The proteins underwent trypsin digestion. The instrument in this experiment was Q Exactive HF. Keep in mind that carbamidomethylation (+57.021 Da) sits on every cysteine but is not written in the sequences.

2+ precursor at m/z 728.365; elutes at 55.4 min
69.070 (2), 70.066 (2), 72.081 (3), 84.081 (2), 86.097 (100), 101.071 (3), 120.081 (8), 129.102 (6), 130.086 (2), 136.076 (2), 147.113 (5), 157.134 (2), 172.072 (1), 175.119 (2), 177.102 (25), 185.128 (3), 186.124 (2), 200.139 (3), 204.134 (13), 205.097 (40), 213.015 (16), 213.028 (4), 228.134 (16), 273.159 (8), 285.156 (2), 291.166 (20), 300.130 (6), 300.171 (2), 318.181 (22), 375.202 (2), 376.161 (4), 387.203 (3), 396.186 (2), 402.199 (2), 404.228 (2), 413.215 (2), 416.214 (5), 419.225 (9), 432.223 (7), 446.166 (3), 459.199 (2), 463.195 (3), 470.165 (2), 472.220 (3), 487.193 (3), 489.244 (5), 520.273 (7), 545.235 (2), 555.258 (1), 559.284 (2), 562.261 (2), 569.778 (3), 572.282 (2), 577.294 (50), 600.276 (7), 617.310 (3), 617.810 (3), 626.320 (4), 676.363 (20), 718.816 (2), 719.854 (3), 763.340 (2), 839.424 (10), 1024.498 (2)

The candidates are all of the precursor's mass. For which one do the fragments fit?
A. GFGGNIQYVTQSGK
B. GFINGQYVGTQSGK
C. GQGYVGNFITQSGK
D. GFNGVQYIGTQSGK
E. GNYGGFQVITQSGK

(B)

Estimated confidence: 0.99
Annotation: 72.081 is V immonium, 84.081 is K-NH3 immonium, 86.097 is L/I immonium, 101.071 is Q immonium, 120.081 is F immonium, 129.102 is y1-H2O, 130.086 is y1-NH3, 136.076 is Y immonium, 147.113 is y1, 172.072 is internal NG, 177.102 is a2, 186.124 is y2-H2O, 200.139 is internal IN-CO, 204.134 is y2, 205.097 is b2, 228.134 is internal IN, 285.156 is internal ING, 291.166 is y3, 300.130 is internal NGQ, 300.171 is b3-H2O, 318.181 is b3, 375.202 is internal FIN, 402.199 is y4-NH3, 404.228 is a4, 413.215 is internal INGQ, 419.225 is y4, 432.223 is b4, 463.195 is internal NGQY, 472.220 is b5-NH3, 489.244 is b5, 520.273 is y5, 559.284 is y6-H2O, 569.778 is y11++, 577.294 is y6, 600.276 is b6-NH3, 617.310 is b6, 617.810 is y12-NH3++, 626.320 is y12++, 676.363 is y7, 719.854 is p-NH3++, 763.340 is b7-NH3, 839.424 is y8, 1024.498 is y10